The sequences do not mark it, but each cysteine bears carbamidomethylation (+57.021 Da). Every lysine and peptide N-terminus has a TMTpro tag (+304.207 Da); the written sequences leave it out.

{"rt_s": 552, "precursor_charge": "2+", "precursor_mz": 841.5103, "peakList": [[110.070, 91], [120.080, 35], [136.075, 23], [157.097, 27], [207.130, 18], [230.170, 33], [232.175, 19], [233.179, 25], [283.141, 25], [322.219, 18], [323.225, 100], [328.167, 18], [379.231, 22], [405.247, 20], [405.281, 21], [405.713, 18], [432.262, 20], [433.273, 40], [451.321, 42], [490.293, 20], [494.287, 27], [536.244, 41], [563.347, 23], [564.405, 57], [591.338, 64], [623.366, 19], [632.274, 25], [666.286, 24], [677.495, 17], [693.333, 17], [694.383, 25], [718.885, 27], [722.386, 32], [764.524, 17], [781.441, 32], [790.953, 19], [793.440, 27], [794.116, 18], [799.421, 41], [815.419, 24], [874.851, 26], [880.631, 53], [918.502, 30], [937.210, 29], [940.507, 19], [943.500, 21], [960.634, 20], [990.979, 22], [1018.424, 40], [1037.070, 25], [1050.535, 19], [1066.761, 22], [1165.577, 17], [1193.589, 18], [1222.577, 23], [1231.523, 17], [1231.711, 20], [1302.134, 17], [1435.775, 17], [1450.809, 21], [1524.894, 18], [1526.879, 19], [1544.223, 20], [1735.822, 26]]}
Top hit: QGTMPVSLLK (99%)
Mods: only the fixed ones; Molecular formula: C63[13C]14H134N14[15N]4O20S; Mass error: -2.0 ppm; Explained intensity: 24%; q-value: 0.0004; Protein match: Nucleoporin Nup43 (NUP43, Q8NFH3); Residues: 249-258; Protein's organism: Homo sapiens; Measured neutral mass: 1681.006 Da
Peak labels: {"MPV internal": 328.167, "a1": 405.281, "b1": 433.273, "y1": 451.321, "b2": 490.293, "a3": 563.347, "y2": 564.405, "b3": 591.338, "y3": 677.495, "b4": 722.386, "y4": 764.524, "b6": 918.502, "y6": 960.634, "b9": 1231.711}

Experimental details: Source organism: Homo sapiens. Experimental condition: run type: fraction series; material: spinal cord tissue; extract: high-pH reversed-phase peptide fraction; fraction: 28. The proteins were cleaved with trypsin. Acquisition details: instrument Orbitrap Astral, fragmentation HCD.